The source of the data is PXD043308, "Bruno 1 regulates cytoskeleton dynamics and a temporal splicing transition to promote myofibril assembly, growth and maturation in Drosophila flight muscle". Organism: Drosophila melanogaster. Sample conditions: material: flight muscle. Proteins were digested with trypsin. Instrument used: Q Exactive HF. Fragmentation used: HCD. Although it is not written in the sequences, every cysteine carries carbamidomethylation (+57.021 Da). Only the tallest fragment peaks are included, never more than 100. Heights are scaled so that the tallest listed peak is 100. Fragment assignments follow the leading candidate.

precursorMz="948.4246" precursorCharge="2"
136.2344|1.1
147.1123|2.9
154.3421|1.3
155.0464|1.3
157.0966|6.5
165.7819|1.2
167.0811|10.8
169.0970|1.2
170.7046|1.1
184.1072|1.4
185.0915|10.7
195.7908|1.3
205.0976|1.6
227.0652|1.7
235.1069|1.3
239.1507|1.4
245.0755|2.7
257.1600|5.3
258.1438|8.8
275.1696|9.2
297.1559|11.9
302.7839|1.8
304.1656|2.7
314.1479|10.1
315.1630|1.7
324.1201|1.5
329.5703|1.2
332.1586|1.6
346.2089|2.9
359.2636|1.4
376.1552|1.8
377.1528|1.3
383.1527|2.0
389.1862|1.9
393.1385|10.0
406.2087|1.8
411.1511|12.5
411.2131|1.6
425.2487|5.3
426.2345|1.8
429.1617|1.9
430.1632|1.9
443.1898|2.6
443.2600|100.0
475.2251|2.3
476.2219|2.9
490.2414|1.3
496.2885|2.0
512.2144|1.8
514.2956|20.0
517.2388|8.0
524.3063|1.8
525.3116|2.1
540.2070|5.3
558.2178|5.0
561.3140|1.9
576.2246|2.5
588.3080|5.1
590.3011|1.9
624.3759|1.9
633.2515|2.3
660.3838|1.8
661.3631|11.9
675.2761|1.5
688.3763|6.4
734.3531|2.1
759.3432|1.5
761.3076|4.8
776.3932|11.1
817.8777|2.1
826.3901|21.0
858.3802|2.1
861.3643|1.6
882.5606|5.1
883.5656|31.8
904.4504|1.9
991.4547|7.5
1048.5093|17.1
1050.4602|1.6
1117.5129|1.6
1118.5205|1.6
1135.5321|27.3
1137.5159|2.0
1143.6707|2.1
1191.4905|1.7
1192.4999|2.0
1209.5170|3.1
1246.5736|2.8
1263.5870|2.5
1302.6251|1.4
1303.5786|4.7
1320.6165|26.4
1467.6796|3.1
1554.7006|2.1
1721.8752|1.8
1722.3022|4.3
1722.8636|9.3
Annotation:
ion	m/z
y1	147.1123
y2	275.1696
y3	346.2089
y4	443.2600
y5	514.2956
y6	661.3631
y7	776.3932
y8	904.4504
y10	1048.5093
y11	1135.5321
y12	1263.5870
y13	1320.6165
y14	1467.6796
y14^2	734.3531
y15	1554.7006
y16^2	826.3901
b2	245.0755
b4	429.1617
b5	576.2246
b6	633.2515
b7	761.3076
y2-H2O	257.1600
y2-NH3	258.1438
y4-H2O	425.2487
y4-NH3	426.2345
y11-H2O	1117.5129
y11-NH3	1118.5205
y12-NH3	1246.5736
y13-H2O	1302.6251
y13-NH3	1303.5786
y16-NH3^2	817.8777
b2-H2O	227.0652
b3-H2O	324.1201
b4-H2O	411.1511
b5-H2O	558.2178
PS-CO internal	157.0966
PS-H2O internal	167.0811
AP internal	169.0970
PS internal	185.0915
FG internal	205.0976
SF internal	235.1069
PAQ internal	297.1559
PSF-H2O internal	314.1479
PSF internal	332.1586
PSFGQ internal	517.2388
Rank 1: EDPSFGQSGSQDFAPAQK
Confidence: 0.99
Modifications: none; Chemical formula: C81H118N22O31; Calculated mass: 1894.8333 Da; Matched intensity: 71%; Precursor neutral mass: 1894.835 Da